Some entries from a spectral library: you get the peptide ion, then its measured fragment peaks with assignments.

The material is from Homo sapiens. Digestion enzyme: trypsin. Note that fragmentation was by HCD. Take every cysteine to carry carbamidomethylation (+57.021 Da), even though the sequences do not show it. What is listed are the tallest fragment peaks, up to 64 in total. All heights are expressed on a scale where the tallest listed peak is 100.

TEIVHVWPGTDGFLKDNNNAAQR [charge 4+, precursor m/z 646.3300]
110.0722	95	imm. H
120.0815	54	imm. F
129.1030	100	?
130.0654	38	?
132.0812	14	?
136.0765	46	?
140.0715	50	?
141.1025	25	?
155.0821	21	PG internal
159.0772	22	GT internal
159.0921	91	imm. W
168.0658	27	?
169.0976	26	?
175.1202	73	y1
185.0929	28	?
185.1654	29	?
200.1406	23	?
203.1042	95	a2
209.1410	39	VH-CO internal
213.9935	14	?
228.1354	27	?
231.0990	95	b2
237.1357	72	VH internal
255.0197	30	?
256.1321	13	PGT internal
273.0310	31	?
284.0106	12	?
286.1519	14	y2-NH3
303.1788	23	y2
315.0412	46	?
320.1267	13	DGF internal
336.2044	32	VHV internal
344.1834	31	b3
350.1498	14	?
350.2191	69	IVH internal
353.1476	23	?
364.1983	13	?
371.1572	53	PGTD internal
374.2174	91	y3
410.1687	12	?
445.2540	71	y4
449.2884	30	IVHV internal
471.9894	23	?
496.9920	52	?
557.2391	29	?
559.2966	56	y5
580.3146	50	b5
635.3693	13	?
651.3883	13	a6
670.3251	13	?
673.3426	30	y6
674.3375	40	y12^2+
679.3801	87	b6
787.3857	54	y7
788.3739	42	?
789.3668	12	?
834.4365	23	?
859.9086	13	?
865.4563	35	b7
866.4719	13	?
902.4075	70	y8
953.4435	13	?
1030.5071	47	y9
1143.6012	18	y10
Match probability: 99%